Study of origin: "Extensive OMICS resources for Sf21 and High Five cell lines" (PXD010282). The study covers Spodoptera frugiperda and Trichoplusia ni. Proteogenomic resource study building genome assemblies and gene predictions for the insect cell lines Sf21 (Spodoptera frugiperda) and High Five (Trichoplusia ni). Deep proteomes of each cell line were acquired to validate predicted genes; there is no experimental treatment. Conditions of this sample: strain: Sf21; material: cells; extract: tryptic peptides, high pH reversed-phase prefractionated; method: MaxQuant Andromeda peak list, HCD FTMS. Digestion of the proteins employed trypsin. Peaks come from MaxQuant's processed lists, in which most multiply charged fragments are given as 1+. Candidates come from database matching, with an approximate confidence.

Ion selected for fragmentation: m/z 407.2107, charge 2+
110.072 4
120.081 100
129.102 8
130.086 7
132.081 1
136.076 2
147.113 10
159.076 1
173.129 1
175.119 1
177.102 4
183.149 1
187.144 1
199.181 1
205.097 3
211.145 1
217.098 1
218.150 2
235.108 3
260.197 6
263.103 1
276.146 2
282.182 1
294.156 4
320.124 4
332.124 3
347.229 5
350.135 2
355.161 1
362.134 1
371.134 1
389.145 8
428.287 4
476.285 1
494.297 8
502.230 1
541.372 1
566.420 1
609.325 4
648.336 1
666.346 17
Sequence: FGDFSIK 0.99
Modifications: none
Chemical formula: C39H56N8O11
Error: -0.0 ppm
Measured neutral mass: 812.407 Da
Peaks accounted for:
ion	m/z
y1	147.11
y2	260.20
y3	347.23
y4	494.30
y5	609.33
y6	666.35
b2	205.10
b3	320.12
y1-H2O	129.10
y1-NH3	130.09
y4-H2O	476.29
y6-H2O	648.34
a2	177.10
int. FS-H2O	217.10
int. FS	235.11
int. DF	263.10
int. DFS-H2O	332.12
int. DFS	350.14
immonium F	120.08